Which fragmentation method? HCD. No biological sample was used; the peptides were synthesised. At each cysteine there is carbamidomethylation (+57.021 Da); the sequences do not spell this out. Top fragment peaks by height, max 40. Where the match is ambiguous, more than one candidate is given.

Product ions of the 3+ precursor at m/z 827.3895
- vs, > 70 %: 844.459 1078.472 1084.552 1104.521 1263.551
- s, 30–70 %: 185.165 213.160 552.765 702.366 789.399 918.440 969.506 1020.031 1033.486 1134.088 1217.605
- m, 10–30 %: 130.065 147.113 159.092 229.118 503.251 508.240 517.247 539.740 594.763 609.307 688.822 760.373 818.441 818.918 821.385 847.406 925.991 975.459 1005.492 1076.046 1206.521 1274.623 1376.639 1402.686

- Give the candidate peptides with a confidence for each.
  NARVFGDSWALGQCESPDETIK, 0.99

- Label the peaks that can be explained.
  y1: 147.113
W immonium: 159.092
b9-H2O++: 508.240
b9++: 517.247
y9++: 539.740
b10++: 552.765
y10-H2O++: 594.763
b11++: 609.307
y12++: 688.822
y6: 702.366
b7: 760.373
y7: 789.399
precursor-H2O+++: 821.385
b8: 847.406
y8: 918.440
a9: 1005.492
b9: 1033.486
y9: 1078.472
b10: 1104.521
y10: 1206.521
b11: 1217.605
y11: 1263.551
b12: 1274.623
y12: 1376.639
b13: 1402.686

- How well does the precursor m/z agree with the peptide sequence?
  The calculated value is m/z 827.3885, and the resulting error is +1.2 ppm.

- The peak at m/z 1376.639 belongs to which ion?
  Assignment for m/z 1376.639: y12, i.e. the last 12 residues (LGQCESPDETIK), charge 1+.